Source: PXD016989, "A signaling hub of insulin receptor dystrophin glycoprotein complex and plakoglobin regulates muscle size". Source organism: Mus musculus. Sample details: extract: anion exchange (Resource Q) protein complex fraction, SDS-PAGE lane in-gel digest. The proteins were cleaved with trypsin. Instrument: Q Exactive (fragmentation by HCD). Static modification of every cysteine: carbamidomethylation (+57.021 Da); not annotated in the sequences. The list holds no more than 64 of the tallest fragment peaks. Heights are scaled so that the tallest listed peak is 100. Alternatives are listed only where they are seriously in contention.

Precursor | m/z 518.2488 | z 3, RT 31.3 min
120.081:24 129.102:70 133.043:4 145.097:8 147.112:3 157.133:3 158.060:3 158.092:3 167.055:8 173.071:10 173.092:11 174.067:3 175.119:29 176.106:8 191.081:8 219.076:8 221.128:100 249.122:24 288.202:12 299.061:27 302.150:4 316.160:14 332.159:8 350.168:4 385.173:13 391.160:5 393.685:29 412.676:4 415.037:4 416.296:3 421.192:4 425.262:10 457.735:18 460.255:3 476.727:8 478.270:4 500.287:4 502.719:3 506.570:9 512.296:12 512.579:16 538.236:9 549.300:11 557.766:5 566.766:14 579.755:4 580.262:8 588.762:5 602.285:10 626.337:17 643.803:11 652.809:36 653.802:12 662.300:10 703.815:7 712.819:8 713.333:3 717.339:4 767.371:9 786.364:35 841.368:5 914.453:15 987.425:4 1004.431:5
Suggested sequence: KTFTAW[Dioxidation]CNSHLR, fairly confident, 90%
PTMs: dioxidation on W6
Molecular formula: C67H101N21O20S
Explained intensity: 38%
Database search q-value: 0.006
Precursor neutral mass: 1551.725 Da
Order taken from the database: none
Matched peaks: {"y1+": 175.119, "y2+": 288.202, "y3+": 425.262, "y4+": 512.296, "y5+": 626.337, "y6+": 786.364, "y6++": 393.685, "y7+": 1004.431, "y7++": 502.719, "y8++": 538.236, "y9++": 588.762, "y10++": 662.300, "y11++": 712.819, "b4+": 478.270, "b5+": 549.300, "b6+": 767.371, "y1-NH3+": 158.092, "y6-NH3++": 385.173, "y7-NH3+": 987.425, "y9-H2O++": 579.755, "y11-H2O++": 703.815, "b4-H2O+": 460.255, "prec-NH3+++": 512.579, "int(TFT-H2O)": 332.159, "int(TFT)": 350.168, "int(TAW[Dioxidation])": 391.160, "imm(F)": 120.081, "imm(C(cam))": 133.043}